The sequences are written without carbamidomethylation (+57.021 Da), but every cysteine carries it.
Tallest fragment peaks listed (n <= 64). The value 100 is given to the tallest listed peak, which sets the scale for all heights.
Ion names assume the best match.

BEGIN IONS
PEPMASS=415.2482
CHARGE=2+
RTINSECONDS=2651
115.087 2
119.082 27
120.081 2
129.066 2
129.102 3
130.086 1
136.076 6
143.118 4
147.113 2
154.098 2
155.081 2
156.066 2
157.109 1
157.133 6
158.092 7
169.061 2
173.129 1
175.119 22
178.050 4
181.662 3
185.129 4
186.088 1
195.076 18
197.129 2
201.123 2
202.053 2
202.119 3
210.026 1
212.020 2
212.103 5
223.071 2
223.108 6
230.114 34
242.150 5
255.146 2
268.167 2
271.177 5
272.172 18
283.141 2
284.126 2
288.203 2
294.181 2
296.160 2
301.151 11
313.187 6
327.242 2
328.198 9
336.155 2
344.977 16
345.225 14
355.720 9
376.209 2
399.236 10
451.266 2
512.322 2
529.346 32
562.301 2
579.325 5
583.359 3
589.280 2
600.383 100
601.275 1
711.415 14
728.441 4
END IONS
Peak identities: 129.07 (int. AG); 157.11 (y1-H2O+); 157.13 (int. AI-CO); 158.09 (y1-NH3+); 175.12 (y1+); 185.13 (int. AI); 202.12 (a2+); 212.10 (b2-H2O+); 230.11 (b2+); 242.15 (int. IAG); 271.18 (y2-NH3+); 283.14 (b3-H2O+); 284.13 (b3-NH3+); 288.20 (y2+); 301.15 (b3+); 313.19 (int. QAI); 328.20 (y3-NH3+); 345.23 (y3+); 399.24 (y4-NH3+); 512.32 (y5-NH3+); 529.35 (y5+); 583.36 (y6-NH3+); 600.38 (y6+); 711.42 (y7-NH3+); 728.44 (y7+)
Plausible peptides:
#1 TQAIAGLR, 0.99
Calculated monoisotopic mass: 828.4818 Da; Precursor mass error: +0.1 ppm; Matched intensity: 64%; Protein: Phenolphthiocerol/phthiocerol polyketide synthase subunit A (ppsA, P9WQE7)

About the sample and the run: The sample was prepared from Mycobacterium tuberculosis H37Rv. Proteolysis was carried out with trypsin. The measurements were made on Orbitrap Eclipse.